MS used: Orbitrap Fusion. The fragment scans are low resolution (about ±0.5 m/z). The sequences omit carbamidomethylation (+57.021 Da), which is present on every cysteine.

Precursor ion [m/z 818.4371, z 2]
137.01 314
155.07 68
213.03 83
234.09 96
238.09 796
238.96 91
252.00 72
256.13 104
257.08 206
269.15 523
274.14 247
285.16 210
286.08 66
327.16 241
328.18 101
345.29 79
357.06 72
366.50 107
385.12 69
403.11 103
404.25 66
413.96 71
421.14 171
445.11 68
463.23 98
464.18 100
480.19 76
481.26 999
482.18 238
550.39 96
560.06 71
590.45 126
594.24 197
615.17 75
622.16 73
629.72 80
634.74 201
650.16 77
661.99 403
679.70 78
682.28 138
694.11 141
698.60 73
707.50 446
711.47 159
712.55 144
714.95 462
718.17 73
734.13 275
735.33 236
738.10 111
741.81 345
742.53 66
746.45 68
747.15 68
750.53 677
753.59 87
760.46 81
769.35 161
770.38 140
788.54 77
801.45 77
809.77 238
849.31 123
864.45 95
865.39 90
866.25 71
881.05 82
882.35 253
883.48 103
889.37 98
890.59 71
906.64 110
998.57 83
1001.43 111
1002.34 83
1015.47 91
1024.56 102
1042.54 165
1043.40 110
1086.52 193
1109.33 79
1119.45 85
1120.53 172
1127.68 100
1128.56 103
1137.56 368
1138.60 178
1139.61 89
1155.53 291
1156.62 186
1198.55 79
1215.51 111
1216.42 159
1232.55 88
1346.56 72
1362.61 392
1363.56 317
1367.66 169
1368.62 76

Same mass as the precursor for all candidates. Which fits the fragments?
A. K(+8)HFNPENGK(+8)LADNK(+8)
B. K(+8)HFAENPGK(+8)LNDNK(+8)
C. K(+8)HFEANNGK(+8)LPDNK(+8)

C, K(+8)HFEANNGK(+8)LPDNK(+8). A count of matched b and y ions gives 10 for A, 17 for B and 20 for C.

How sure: firm
Annotated peaks: y1 +K(+8) = 155.07, y2 +N = 269.15, y4 +PD = 481.26, y5 +L = 594.24, y9 = 1015.47, y10 +A = 1086.52, y11 +E = 1215.51, y12 +F = 1362.61, y13²⁺ +H = 750.53, b2 +K(+8)H = 274.14, b3 +F = 421.14, b6 +EAN = 735.33, b7 +N = 849.31, b9 +GK(+8) = 1042.54, b10 +L = 1155.53, b12 +PD = 1367.66, y1-H2O = 137.01, y2-NH3 = 252.00, y4-H2O = 463.23, y4-NH3 = 464.18, y11-NH3 = 1198.55, b2-H2O = 256.13, b2-NH3 = 257.08, b3-H2O = 403.11, b6-NH3 = 718.17, b8-NH3 = 889.37, b9-H2O = 1024.56, b10-H2O = 1137.56, b13²⁺ or y13-H2O²⁺ = 741.81, y4+i = 482.18, b9+i = 1043.40, b10-H2O+i = 1138.60, b10+i = 1156.62, y12+i = 1363.56, b12+i = 1368.62